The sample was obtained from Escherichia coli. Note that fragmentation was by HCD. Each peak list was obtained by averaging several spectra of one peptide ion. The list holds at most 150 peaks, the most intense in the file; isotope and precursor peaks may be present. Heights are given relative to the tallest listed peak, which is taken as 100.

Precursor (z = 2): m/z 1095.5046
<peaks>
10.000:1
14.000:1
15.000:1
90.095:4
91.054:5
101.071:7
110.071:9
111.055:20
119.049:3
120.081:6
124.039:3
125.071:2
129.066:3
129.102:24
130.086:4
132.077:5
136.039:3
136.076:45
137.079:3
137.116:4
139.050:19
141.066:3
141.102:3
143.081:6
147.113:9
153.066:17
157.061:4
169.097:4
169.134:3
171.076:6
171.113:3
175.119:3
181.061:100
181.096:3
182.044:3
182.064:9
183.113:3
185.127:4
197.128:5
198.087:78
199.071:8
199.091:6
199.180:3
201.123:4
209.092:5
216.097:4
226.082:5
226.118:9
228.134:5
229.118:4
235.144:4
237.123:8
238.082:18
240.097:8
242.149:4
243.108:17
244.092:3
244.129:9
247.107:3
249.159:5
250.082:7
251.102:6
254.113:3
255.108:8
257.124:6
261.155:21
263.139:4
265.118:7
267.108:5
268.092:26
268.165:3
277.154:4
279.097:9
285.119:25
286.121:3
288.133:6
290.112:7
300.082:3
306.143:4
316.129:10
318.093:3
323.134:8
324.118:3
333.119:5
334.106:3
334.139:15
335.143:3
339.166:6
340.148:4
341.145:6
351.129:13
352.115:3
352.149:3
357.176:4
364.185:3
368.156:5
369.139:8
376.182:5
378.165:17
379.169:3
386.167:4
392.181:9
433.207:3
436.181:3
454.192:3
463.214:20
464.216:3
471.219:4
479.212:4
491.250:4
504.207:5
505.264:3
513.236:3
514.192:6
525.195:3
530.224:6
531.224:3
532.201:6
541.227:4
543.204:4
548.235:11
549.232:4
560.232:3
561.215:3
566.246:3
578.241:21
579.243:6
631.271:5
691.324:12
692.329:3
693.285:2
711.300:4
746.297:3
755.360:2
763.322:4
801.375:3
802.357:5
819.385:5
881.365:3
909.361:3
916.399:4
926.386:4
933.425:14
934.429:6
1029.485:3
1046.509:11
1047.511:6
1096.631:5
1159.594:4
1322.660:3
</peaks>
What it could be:
1. NMSTY(cam)VDYIINQIDSDNK: 0.99
Modified residues: carbamidomethylation on Y5
Chemical formula: C93H144N24O35S
Theoretical neutral mass: 2188.9947 Da
Explained intensity: 28%
Bonds covered: 12 of 17
Protein match: Outer membrane porin F (ompF, P02931)
Protein positions: 328-345
Species: Escherichia coli
Order taken from the database: N1-S3, T4-D7
Ion assignments:
136.076,immonium Y
129.102,y1-H2O
578.241,y5
261.155,y2
463.214,y4
378.165,int. VDY
933.425,y8
691.324,y6
1046.509,y9
392.181,int. DYI
244.129,y2-NH3
147.113,y1
101.071,immonium Q
934.429,y8 isotope
579.243,y5 isotope
1047.511,y9 isotope
802.357,y7-NH3
333.119,b3
819.385,y7
376.182,y3
471.219,int. NQID
1159.594,y10
916.399,y8-NH3
357.176,int. QID
130.086,y1-NH3
491.250,int. VDYI
464.216,y4 isotope
801.375,y7-H2O
692.329,y6 isotope
379.169,int. VDY isotope
1029.485,y9-NH3
1322.660,y11
560.232,y5-H2O
300.082,int. DSD-H2O
318.093,int. DSD
505.264,int. DYII
137.079,immonium Y isotope
561.215,y5-NH3